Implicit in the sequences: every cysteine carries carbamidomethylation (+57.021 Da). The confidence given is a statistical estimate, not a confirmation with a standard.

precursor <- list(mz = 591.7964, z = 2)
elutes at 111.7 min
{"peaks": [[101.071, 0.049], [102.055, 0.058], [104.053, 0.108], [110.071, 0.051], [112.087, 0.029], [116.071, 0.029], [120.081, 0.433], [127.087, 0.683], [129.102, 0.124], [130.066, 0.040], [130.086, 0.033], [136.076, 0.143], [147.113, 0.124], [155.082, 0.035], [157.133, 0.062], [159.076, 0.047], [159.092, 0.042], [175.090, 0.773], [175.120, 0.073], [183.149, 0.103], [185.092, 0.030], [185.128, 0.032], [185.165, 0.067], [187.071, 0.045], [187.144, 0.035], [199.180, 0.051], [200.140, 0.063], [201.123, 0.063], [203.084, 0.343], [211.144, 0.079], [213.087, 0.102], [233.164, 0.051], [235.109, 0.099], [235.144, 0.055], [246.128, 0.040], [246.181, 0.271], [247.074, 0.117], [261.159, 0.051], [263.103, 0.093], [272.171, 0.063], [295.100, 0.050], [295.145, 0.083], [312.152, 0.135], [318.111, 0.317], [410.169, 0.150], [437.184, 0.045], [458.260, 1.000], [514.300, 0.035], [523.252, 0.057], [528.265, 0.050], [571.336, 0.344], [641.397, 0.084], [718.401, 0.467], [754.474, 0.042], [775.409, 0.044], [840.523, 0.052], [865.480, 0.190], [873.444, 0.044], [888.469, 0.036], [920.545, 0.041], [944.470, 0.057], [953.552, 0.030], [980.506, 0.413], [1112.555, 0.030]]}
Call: AMDFFIPDVK - firm
Molecular formula: C56H83N11O15S
Monoisotopic mass: 1181.5791 Da
Intensity explained: 62%
Cleavages seen: 5 of 9
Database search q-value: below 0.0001
Observed mass: 1181.578 Da
Order not fixed by the main ion series: A1-M2, F4-I6, P7-D8
Fragment annotation: y1 (147.113), y2 (246.181), y4 (458.260), y7 (865.480), y8 (980.506), b2 (203.084), b3 (318.111), y1-H2O (129.102), y1-NH3 (130.086), a2 (175.090), int. IP-CO (183.149), int. PD-CO (185.092), int. IP (211.144), int. PD (213.087), int. FI-CO (233.164), int. DF-CO (235.109), int. MD (247.074), int. FI (261.159), int. DF (263.103), int. FF (295.145), int. PDV (312.152), int. DFF (410.169), int. DFFI (523.252), immonium M (104.053), immonium F (120.081)

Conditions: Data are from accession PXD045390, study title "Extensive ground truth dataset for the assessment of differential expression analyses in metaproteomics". The protease here was trypsin. Acquisition details: instrument Orbitrap Exploris 480, fragmentation HCD.